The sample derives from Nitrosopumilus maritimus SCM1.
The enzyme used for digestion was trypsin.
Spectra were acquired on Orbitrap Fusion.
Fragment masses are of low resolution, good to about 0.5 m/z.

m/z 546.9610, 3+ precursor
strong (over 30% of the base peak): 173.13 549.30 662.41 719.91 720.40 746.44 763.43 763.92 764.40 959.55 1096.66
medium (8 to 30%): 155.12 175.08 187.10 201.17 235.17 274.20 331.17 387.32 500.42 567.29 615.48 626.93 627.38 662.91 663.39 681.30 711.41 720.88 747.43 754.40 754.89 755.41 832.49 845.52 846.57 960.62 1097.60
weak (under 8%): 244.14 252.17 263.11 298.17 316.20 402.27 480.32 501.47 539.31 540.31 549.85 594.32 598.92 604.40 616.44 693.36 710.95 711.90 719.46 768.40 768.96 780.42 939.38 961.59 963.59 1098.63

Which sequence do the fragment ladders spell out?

The precursor, m/z 546.9610 with charge state 3+, has neutral mass 1637.861 Da.

y series, C-terminal end first, starting from the mass of water plus a proton (19.018):
y1 175.08: +156.06 = R
y2 274.20: +99.12 = V
y3 387.32: +113.12 = L/I
y4 500.42: +113.10 = L/I
y5 615.48: +115.06 = D
y6 746.44: +130.96 = M
y7 845.52: +99.08 = V
y8 959.55: +114.03 = N
y9 1096.66: +137.11 = H
From the last y ion to the intact peptide (MH+): 542.21 = a gap, not read here

The b ladder begins at 1.007 (a proton) and is read from the N-terminus:
b2 201.17: +200.16 = a gap that may be A + E, or L/I + S, or T + V (this step gives no order)
b3 316.20: +115.03 = D

The complement of y 1096.66 lies 227.02 from b 316.20: a gap that may be A + R, or K/Q + V, or L/I + N (this step gives no order)

Result: <200.16>D<227.02>HNVMDLLVR, incomplete where a mass is shown. L = Leu or Ile.

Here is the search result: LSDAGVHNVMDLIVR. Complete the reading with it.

Gap 200.16 -> LS (200.116)
Gap 227.02 -> AGV (227.127)
The peptide's calculated mass is 1637.856 Da.

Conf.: near certain
Peak annotations: 173.13 -> a2; 175.08 -> y1; 201.17 -> b2; 274.20 -> y2; 298.17 -> b3-H2O; 316.20 -> b3; 387.32 -> y3; 500.42 -> y4; 501.47 -> y4 M+1; 549.30 -> y9 2+; 615.48 -> y5; 616.44 -> y5 M+1; 626.93 -> y11 2+ or b12 2+; 662.41 -> y12 2+; 710.95 -> y13-H2O 2+; 719.91 -> y13 2+; 746.44 -> y6; 747.43 -> y6 M+1; 754.40 -> y14-H2O 2+; 763.43 -> y14 2+; 845.52 -> y7; 846.57 -> y7 M+1; 959.55 -> y8; 960.62 -> y8 M+1; 1096.66 -> y9; 1097.60 -> y9 M+1